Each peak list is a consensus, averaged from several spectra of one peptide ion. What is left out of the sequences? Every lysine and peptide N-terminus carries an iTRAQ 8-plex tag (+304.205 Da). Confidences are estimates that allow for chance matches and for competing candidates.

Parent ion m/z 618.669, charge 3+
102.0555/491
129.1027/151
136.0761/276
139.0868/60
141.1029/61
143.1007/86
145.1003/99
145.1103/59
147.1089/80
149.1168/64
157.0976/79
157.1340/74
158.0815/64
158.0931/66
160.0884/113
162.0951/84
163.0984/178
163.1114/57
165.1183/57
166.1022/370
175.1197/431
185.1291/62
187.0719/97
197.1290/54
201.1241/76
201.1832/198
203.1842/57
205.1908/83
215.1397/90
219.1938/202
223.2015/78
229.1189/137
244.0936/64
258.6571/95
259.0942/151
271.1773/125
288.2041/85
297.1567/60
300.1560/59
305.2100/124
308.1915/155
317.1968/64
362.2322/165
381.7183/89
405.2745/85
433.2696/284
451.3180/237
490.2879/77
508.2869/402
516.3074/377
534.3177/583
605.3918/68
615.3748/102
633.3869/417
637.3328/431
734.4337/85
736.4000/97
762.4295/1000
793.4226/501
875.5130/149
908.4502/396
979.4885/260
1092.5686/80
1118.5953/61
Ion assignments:
102.0555 immonium E
129.1027 GV-CO internal
136.0761 immonium Y
157.0976 GV internal
157.1340 LA-CO internal
158.0931 y1-NH3
175.1197 y1
185.1291 LA internal
187.0719 AD internal
201.1241 TV internal
229.1189 VE internal
244.0936 ADG internal
271.1773 y2-NH3
288.2041 y2
300.1560 LAD internal
305.2100 intact tag
362.2322 b1
405.2745 a2
433.2696 b2
508.2869 y4
516.3074 b3-H2O
534.3177 b3
605.3918 a4
615.3748 b4-H2O
633.3869 b4
637.3328 y5
734.4337 a5
736.4000 y6
762.4295 b5
793.4226 y7
875.5130 b6
908.4502 y8
979.4885 y9
1092.5686 y10
1118.5953 b9
Best candidate: GATVELADGVEGYLR
Confidence in the match: 99%
Close rivals: none in contention
Share of listed intensity explained: 72%; Backbone bonds with an ion: 13 of 14; Protein match: Small ribosomal subunit protein bS1 (rpsA, P0AG67); Protein's organism: Escherichia coli; Order not fixed by the main ion series: G12-Y13

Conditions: The sample was prepared from Escherichia coli. Fragmentation was carried out by HCD.